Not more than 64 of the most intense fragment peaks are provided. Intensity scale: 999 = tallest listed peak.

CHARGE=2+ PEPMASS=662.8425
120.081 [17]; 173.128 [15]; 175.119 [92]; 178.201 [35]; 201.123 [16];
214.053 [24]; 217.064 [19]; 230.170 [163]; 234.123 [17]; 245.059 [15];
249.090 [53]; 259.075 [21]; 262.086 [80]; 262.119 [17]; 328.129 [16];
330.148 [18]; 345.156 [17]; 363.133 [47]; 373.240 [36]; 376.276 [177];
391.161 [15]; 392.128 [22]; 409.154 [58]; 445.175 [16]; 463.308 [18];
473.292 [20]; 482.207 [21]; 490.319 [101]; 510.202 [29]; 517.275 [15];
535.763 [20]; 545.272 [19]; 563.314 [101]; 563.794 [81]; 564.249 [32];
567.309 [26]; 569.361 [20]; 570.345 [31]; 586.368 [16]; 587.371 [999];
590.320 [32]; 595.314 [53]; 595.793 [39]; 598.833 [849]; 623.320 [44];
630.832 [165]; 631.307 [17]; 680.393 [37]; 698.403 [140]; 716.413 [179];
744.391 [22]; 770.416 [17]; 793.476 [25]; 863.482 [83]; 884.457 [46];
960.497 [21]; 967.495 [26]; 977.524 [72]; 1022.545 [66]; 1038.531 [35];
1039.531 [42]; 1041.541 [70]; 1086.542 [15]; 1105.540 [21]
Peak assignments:
ion	m/z
y1	376.276
y2	490.319
y3	587.371
y4	716.413
y5	863.482
y6	977.524
b2	201.123
y2-NH3	473.292
y3-H2O	569.361
y3-NH3	570.345
y4-H2O	698.403
y6-NH3	960.497
b3-H2O	330.148
b4-NH3	445.175
b5-CH4SO	545.272
a2	173.128
int. NF-CO	234.123
int. TM[Oxidation]	249.090
int. M[Oxidation]N	262.086
int. NF	262.119
int. TM[Oxidation]N	363.133
int. NFE	391.161
int. M[Oxidation]NF	409.154
int. TM[Oxidation]NF	510.202
imm F	120.081
cleaved tag	230.170
Shortlist: {"VTM[Oxidation]NFEPNK[TMT6plex]": 0.99}
Modified residues: oxidation on M3 and a TMT 6/10/11-plex tag on K9
Molecular formula: C55[13C]4H94N13[15N]O18S
Calculated monoisotopic mass: 1323.6696 Da
Error: +0.7 ppm
Intensity explained: 52%
Cleavages seen: 7 of 8
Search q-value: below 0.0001
Organism: Mus musculus

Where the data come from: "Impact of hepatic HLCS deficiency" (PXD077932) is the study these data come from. Taxon: Mus musculus. Sample conditions: run type: fraction series; material: liver; genotype: Hlcs floxed; time: 24 h fasted; tmt mix: eGFP-injected control and iCre-injected Hlcs liver knockout; fraction: 23. The sample was digested using trypsin. Precursors were fragmented using HCD; instrument: Orbitrap Fusion Lumos.